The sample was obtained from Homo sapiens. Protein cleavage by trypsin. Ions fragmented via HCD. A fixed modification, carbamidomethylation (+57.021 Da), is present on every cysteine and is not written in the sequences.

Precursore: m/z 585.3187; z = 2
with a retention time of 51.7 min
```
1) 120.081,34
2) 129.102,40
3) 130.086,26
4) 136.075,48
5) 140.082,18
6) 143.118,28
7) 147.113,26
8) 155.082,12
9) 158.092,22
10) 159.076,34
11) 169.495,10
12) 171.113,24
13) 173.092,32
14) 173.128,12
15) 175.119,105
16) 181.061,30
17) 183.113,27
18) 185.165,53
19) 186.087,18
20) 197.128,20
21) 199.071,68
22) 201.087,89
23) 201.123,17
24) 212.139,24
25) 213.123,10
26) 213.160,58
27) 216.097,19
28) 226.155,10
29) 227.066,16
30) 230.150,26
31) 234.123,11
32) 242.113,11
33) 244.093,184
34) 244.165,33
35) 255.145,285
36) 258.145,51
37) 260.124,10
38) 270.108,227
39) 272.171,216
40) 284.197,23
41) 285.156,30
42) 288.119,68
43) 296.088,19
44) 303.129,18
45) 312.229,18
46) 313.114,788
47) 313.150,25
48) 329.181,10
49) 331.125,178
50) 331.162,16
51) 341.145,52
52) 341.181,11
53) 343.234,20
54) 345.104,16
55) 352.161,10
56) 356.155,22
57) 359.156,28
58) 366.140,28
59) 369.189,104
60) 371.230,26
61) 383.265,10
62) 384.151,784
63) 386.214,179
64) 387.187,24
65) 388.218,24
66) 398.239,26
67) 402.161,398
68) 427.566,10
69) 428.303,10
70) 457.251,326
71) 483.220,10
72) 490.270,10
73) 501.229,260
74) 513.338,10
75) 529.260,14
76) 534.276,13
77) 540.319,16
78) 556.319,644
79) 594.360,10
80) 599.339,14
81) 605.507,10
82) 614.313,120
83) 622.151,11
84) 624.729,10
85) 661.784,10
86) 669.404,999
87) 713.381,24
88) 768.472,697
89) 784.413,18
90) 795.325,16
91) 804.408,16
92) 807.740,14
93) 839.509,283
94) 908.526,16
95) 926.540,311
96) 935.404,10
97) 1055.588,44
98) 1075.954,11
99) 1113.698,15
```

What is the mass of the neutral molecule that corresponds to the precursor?
The neutral mass is 1168.623 Da, from (m/z − 1.00728) × 2.

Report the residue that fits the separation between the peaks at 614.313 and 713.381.
The residue matching the gap of 99.068 is valine (V), residue mass 99.068.

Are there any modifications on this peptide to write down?
Yes. Present: carbamylation on the N-terminus.

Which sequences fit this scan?
(+43.01)-AESAVIVANPR [0.99]

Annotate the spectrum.
143.118 internal AV-CO
158.092 y1-NH3
159.076 internal SA
171.113 internal AV
175.119 y1
185.165 internal VI-CO
186.087 internal AN
213.160 internal VI
216.097 a2
244.093 b2
255.145 y2-NH3
258.145 internal SAV
270.108 internal ESA-H2O
272.171 y2
284.197 internal AVI
285.156 internal VAN
288.119 internal ESA
303.129 a3
312.229 internal VIV
313.114 b3-H2O
331.125 b3
369.189 y3-NH3
371.230 internal SAVI
383.265 internal AVIV
384.151 b4-H2O
386.214 y3
387.187 internal ESAV
398.239 internal IVAN
402.161 b4
457.251 y4
483.220 b5-H2O
501.229 b5
556.319 y5
614.313 b6
669.404 y6
713.381 b7
768.472 y7
784.413 b8
839.509 y8
908.526 y9-H2O
926.540 y9
1055.588 y10

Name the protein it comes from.
Reticulon-4 (RTN4, Q9NQC3), residues 310 to 320.